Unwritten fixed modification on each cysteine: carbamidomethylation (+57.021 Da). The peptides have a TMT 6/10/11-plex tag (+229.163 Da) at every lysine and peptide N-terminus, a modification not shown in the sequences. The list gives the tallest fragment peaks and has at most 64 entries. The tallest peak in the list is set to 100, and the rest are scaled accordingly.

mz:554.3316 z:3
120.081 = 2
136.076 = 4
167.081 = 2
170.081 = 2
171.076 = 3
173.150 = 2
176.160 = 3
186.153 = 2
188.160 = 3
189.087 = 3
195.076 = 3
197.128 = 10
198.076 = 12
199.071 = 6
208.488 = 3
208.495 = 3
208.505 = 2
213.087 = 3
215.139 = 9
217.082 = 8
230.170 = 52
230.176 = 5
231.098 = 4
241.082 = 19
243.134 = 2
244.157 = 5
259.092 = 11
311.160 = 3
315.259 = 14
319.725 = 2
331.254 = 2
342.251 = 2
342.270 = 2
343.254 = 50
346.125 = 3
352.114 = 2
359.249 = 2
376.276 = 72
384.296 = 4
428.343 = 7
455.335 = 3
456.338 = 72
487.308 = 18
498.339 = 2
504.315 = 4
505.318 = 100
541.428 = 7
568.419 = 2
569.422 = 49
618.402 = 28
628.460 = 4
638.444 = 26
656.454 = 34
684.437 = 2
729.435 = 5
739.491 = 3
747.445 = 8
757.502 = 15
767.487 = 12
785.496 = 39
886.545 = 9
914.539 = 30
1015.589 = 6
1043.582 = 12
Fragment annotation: y1 at 376.276 | y2 at 505.318 | y3 at 618.402 | y4 at 747.445 | b1 at 343.254 | b2 at 456.338 | b3 at 569.422 | b4 at 656.454 | b5 at 785.496 | b6 at 914.539 | b7 at 1043.582 | y1-NH3 at 359.249 | y2-H2O at 487.308 | y2-H2O²⁺ at 244.157 | y4-H2O at 729.435 | b4-H2O at 638.444 | b5-H2O at 767.487 | a1 at 315.259 | a2 at 428.343 | a3 at 541.428 | a4 at 628.460 | a5 at 757.502 | a6 at 886.545 | a7 at 1015.589 | internal SE-CO at 189.087 | internal SE-H2O at 199.071 | internal EI-CO at 215.139 | internal SE at 217.082 | internal EE-CO at 231.098 | internal EE-H2O at 241.082 | internal EI at 243.134 | internal EE at 259.092 | internal SEE at 346.125 | tag ion at 230.170
Best candidate: LLLSEEEIEK (99%)
PTMs: only the fixed ones
Calculated monoisotopic mass: 1659.9700 Da
Bonds covered: 9 of 9
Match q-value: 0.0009

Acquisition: The sample was taken from Homo sapiens. Sample conditions: run type: fraction series; material: cells; fraction: 3. Cleavage enzyme: trypsin. Fragmentation by HCD; spectra measured on Q Exactive HF.